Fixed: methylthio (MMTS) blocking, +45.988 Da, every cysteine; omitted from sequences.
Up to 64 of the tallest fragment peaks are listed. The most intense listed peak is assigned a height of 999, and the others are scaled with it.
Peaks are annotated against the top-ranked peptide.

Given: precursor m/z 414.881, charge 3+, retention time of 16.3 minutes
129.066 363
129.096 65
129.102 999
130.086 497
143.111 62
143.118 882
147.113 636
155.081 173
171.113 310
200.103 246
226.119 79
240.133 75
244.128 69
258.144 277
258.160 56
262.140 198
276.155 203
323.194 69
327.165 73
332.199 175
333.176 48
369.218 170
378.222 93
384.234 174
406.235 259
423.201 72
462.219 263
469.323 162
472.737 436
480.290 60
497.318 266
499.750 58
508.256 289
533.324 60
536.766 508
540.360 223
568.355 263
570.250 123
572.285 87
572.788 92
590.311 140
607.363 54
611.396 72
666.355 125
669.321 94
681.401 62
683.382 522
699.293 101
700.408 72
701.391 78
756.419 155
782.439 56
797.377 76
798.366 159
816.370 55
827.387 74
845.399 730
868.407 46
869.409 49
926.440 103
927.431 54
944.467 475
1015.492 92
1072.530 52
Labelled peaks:
| m/z | ion |
|---|---|
| 129.10 | y1-H2O |
| 143.12 | a2 |
| 845.40 | y8 |
| 147.11 | y1 |
| 536.77 | y11++ |
| 130.09 | y1-NH3 |
| 944.47 | y9 |
| 472.74 | y9++ |
| 129.07 | AG internal |
| 171.11 | b2 |
| 508.26 | y10++ |
| 258.14 | y2-H2O |
| 462.22 | y4 |
| 200.10 | AGA internal |
| 276.16 | y2 |
| 590.31 | y5 |
| 572.79 | y12++ iso1 |
| 572.29 | y12++ |
| 827.39 | y8-H2O |
| 423.20 | y8++ |
| 1072.53 | y11 |
Rank 1: VAGAVN[Ammonia-loss]GTKGEEK (prob. 0.70); alternatively something else (prob. 0.30)
Neutral mass: 1241.621 Da

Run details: Sample species: Marchantia polymorpha. Cleavage enzyme: trypsin. MS2 spectra: HCD, acquired on Orbitrap Exploris 480.